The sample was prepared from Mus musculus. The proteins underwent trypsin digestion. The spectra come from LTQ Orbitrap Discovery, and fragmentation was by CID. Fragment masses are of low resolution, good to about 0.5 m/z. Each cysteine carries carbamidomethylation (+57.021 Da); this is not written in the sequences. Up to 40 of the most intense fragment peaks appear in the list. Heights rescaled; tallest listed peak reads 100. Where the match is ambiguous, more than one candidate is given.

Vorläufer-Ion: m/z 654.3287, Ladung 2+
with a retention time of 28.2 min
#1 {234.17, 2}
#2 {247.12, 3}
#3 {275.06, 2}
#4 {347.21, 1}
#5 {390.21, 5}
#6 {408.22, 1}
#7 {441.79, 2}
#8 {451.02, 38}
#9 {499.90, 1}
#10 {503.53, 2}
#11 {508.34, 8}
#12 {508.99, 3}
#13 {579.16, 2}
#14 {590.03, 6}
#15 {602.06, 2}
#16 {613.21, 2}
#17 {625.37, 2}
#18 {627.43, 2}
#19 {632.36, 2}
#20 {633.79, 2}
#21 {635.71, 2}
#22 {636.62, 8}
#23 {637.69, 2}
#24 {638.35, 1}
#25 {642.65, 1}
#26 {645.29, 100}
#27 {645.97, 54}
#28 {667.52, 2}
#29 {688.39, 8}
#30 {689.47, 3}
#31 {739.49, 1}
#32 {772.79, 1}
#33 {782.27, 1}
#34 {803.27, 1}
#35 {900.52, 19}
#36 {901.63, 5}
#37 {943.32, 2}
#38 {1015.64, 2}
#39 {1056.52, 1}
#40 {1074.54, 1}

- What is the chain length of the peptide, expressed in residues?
  The peptide has 12 residues.

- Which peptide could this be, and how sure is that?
  EYDPDGKGVISK
ID confidence: firm

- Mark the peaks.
  - b2-H2O, 275.06
- b3-H2O, 390.21
- y9^2, 451.02
- y5, 503.53
- y10^2, 508.34
- y11^2, 590.03
- b5-H2O, 602.06
- precursor-H2O^2, 645.29
- y7, 688.39
- y7 isotope, 689.47
- y9, 900.52
- y9 isotope, 901.63